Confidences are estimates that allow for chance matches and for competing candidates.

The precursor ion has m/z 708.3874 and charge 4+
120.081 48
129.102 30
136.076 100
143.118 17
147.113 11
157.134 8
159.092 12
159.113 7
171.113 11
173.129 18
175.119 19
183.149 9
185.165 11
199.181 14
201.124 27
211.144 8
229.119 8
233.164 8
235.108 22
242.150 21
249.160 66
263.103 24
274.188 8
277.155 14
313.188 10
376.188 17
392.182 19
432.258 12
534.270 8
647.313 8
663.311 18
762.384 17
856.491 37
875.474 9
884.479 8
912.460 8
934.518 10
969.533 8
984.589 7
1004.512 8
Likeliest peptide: YIDFLAGIAVNVVGHNYKPLVDAVSR
P(correct): 90%
Formula: C131H204N34O36; Intensity explained: 74%; Cleavages seen: 8 of 25
Interpreted peaks: 120.08 = F immonium; 136.08 = Y immonium; 143.12 = internal-GI-CO; 171.11 = internal-GI; 175.12 = y1; 183.15 = internal-PL-CO; 201.12 = internal-ID-CO; 211.14 = internal-PL; 229.12 = internal-ID; 235.11 = internal-DF-CO; 242.15 = internal-LAG; 249.16 = a2; 263.10 = internal-DF; 277.16 = b2; 313.19 = internal-VNV; 376.19 = internal-IDF; 392.18 = b3; 432.26 = y4; 762.38 = b7-H2O; 856.49 = y8; 875.47 = b8-H2O; 884.48 = y16^2+; 969.53 = y18^2+; 984.59 = y9

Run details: Enzyme: trypsin. The measurements used Q Exactive HF as the mass spectrometer and HCD for fragmentation.